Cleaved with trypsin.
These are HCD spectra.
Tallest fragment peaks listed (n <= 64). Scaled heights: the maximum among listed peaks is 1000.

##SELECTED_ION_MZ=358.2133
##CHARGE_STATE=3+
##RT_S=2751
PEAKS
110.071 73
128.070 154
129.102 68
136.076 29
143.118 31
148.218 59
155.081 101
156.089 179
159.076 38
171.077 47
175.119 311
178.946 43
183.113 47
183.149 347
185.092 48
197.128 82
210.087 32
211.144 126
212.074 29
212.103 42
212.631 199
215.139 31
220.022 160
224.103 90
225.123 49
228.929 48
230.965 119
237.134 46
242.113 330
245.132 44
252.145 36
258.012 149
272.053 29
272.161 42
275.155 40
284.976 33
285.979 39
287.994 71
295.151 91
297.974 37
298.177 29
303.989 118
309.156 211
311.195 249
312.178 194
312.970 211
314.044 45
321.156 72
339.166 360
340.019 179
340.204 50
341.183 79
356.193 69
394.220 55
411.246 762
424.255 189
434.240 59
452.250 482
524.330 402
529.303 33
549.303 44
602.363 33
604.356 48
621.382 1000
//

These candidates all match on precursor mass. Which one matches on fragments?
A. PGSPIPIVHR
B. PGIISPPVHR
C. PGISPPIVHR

Option A, PGSPIPIVHR.

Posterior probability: 99%
Assignments: 110.071: Imm-H; 155.081: b2; 175.119: y1; 183.149: internal PI-CO; 185.092: internal SP; 211.144: internal PI; 224.103: b3-H2O; 237.134: internal VH; 242.113: b3; 295.151: y2-NH3; 298.177: internal SPI; 311.195: y5++; 312.178: y2; 321.156: b4-H2O; 339.166: b4; 394.220: y3-NH3; 411.246: y3; 424.255: a5; 434.240: b5-H2O; 452.250: b5; 524.330: y4; 549.303: b6; 604.356: y5-NH3; 621.382: y5